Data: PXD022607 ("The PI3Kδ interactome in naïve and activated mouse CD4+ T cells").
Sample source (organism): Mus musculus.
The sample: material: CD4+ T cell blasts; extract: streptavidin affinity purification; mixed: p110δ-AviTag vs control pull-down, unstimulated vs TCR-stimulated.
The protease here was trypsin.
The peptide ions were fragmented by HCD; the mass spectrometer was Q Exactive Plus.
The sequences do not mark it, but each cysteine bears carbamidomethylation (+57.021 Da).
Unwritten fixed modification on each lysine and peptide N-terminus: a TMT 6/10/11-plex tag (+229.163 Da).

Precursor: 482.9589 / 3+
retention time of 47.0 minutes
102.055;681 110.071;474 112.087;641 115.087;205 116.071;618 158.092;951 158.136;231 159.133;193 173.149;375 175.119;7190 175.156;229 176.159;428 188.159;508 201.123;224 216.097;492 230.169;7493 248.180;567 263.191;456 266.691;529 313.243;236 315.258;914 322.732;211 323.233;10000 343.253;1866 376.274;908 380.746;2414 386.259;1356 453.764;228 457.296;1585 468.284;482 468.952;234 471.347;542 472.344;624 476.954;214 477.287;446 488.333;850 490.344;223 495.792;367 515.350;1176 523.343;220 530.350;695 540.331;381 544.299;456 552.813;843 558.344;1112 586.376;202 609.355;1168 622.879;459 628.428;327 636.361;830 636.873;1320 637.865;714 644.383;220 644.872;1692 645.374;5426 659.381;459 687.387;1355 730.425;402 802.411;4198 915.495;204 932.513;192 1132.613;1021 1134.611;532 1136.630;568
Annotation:
323.233 y3^2
230.169 whole tag
175.119 y1
802.411 b5
380.746 y4^2
343.253 b1
457.296 b2
687.387 b4
636.873 b7^2
515.350 y2-NH3
558.344 b3
158.092 y1-NH3
315.258 a1
552.813 y7^2
530.350 a3
102.055 E immonium
112.087 R-NH3 immonium
471.347 IK internal
266.691 y2^2
216.097 NT internal
544.299 y7-NH3^2
477.287 p-NH3^3
540.331 b3-H2O
495.792 y6^2
628.428 y3-NH3
476.954 p-H2O^3
915.495 b6
586.376 DIK internal
Top candidate: LNTEDIKR (0.99)
Modified residues: only the fixed ones
Theoretical neutral mass: 1445.8608 Da
Matched intensity: 67%
Cleavages seen: 7 of 7
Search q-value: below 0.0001
Protein: ATP-citrate synthase (Acly, Q91V92)
Protein positions: 160-167
Precursor neutral mass: 1445.855 Da
Stretches of unproven order: none